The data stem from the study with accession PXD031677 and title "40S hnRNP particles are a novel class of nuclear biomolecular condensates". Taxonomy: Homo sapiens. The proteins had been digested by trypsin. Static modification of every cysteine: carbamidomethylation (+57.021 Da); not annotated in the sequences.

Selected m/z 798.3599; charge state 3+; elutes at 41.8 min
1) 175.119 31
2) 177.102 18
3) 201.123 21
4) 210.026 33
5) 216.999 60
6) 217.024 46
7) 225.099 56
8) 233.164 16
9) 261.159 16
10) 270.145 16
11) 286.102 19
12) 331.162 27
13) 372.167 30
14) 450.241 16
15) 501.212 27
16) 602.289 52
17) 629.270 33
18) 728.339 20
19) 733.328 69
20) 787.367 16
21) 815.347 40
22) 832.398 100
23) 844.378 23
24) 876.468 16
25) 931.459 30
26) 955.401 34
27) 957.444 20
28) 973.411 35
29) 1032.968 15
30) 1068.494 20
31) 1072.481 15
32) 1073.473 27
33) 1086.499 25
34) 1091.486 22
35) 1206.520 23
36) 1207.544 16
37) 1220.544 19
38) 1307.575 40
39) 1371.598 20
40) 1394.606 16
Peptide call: SHFEQWGTLTDCVVMRDPNT, very high
Modified residues: only the fixed ones
Elemental formula: C102H153N29O34S2
Monoisotopic mass: 2392.0576 Da
Share of listed intensity explained: 58%
Bond coverage: 14 of 19
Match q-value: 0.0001
Termini: one end was not made by the enzyme
Order not shown by the fragments: S1-H2, G7-T8, R16-D17, P18-T20
Labelled peaks: 225.099 (b2), 331.162 (y3), 372.167 (b3), 501.212 (b4), 602.289 (y5), 629.270 (b5), 733.328 (y6), 815.347 (b6), 832.398 (y7), 931.459 (y8), 955.401 (b8-18), 973.411 (b8), 1068.494 (b9-18), 1073.473 (y9-18), 1086.499 (b9), 1091.486 (y9), 1206.520 (y10), 1307.575 (y11)